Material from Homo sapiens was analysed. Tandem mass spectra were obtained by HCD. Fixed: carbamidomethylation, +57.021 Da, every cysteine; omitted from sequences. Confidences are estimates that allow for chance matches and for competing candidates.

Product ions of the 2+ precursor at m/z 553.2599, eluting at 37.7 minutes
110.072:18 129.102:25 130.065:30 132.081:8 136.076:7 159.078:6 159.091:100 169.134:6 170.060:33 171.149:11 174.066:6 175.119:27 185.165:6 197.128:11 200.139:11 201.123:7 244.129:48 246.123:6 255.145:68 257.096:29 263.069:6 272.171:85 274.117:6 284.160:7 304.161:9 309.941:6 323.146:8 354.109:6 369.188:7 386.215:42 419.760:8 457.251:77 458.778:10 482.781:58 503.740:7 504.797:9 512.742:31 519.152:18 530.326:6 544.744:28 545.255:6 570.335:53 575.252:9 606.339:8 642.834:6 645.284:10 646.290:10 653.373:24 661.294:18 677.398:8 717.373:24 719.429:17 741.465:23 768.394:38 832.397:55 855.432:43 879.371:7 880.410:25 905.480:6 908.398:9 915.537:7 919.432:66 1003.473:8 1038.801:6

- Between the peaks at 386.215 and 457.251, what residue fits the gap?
  That is a gap of 71.036, so it matches alanine (A) (residue mass 71.037).

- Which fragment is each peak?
  175.119 is y1, 272.171 is y2, 386.215 is y3, 457.251 is y4, 570.335 is y5, 717.373 is y6, 832.397 is y7, 919.432 is y8, 274.117 is b2, 255.145 is y2-NH3, 369.188 is y3-NH3, 653.373 is y6-CH4SO, 768.394 is y7-CH4SO, 855.432 is y8-CH4SO, 246.123 is a2, 544.744 is precursor-NH3 2+, 263.069 is int DM(ox), 159.091 is imm(W)

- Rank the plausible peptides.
  WSDM(ox)LANPR, 0.99

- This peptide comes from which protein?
  Synaptotagmin-1 (SYT1, P21579), residues 391 to 399; number of other genes with the same peptide: 1.

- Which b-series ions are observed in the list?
  b2.

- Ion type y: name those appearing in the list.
  y1, y2, y3, y4, y5, y6, y7 and y8.

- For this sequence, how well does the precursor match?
  The error is +2.7 ppm relative to the theoretical m/z of 553.2584.